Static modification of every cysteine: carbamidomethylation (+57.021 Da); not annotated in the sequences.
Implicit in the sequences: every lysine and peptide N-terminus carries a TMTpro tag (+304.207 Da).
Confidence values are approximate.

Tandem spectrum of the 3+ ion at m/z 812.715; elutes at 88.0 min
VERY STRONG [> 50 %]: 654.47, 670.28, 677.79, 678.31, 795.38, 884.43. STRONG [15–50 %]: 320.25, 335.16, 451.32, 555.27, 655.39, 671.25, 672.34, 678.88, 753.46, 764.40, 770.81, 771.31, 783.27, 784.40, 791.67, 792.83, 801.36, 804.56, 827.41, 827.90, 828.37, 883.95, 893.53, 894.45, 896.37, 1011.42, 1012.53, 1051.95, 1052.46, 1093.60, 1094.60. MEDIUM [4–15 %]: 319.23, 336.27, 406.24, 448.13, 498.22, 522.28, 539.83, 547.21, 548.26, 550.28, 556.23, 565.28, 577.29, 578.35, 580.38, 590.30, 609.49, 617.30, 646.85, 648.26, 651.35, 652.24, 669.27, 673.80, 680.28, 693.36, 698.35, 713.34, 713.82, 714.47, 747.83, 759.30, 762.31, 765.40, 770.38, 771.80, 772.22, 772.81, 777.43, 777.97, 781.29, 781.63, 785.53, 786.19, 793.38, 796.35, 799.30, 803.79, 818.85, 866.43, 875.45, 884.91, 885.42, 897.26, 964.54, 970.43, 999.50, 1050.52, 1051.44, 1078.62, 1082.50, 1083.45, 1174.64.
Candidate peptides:
* TSSLAEAENM(+15.99)ADLIDGYCR 0.99
Modifications: oxidation on M10 | Elemental formula: C94[13C]7H163N25[15N]2O38S2 | Monoisotopic mass: 2435.1269 Da | Explained intensity: 42% | Cleavages seen: 15 of 18 | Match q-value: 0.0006 | From protein: Protein-tyrosine kinase 2-beta (PTK2B, Q14289) | Protein positions: 335-353 | Organism: Homo sapiens | Order not fixed by the main ion series: N9-M10, C18-R19
Marked peaks: 335.16 [y2], 498.22 [y3], 555.27 [y4], 670.28 [y5], 783.27 [y6], 896.37 [y7], 1011.42 [y8], 1082.50 [y9], 772.81 [y13++], 406.24 [b1], 580.38 [b3], 693.36 [b4], 764.40 [b5], 893.53 [b6], 964.54 [b7], 1093.60 [b8], 677.79 [b10++], 713.34 [b11++], 770.81 [b12++], 827.41 [b13++], 884.43 [b14++], 1051.44 [b17++], 652.24 [y5-H2O], 556.23 [y4 isotope], 671.25 [y5 isotope], 765.40 [b5 isotope], 784.40 [y6 isotope], 894.45 [b6 isotope], 1083.45 [y9 isotope], 1094.60 [b8 isotope]

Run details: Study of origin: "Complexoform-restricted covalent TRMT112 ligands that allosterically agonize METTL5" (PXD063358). The sample was prepared from Homo sapiens. Chemical proteomic (activity-based protein profiling) study of bicyclopyrrolidine acrylamide stereoprobes to find proteins they engage stereoselectively in human cancer cells, leading to a TRMT112 ligand that acts only in the METTL5 complex. These runs are fractions of one TMT multiplex from protein-directed ABPP in Ramos cells pretreated with non-alkyne competitors or DMSO and then with stereomatched alkyne probes. Experimental condition: strain: Ramos; material: cells; extract: streptavidin enrichment of probe-labelled proteins (protein-directed ABPP); method: TMT multiplex, MS3, Orbitrap; multiplexed conditions: DMSO or competitors FWG-1A, FWG-1B, FWG-2A, FWG-2B (50 µM, 3 h) followed by alkyne probes FWG-3A, FWG-3B, FWG-4A, FWG-4B (10 µM, 1 h); fraction: 04. The peptides come from proteins digested with trypsin. Precursors were fragmented using CID. Low-resolution MS/MS; allow 0.5 m/z on fragment masses.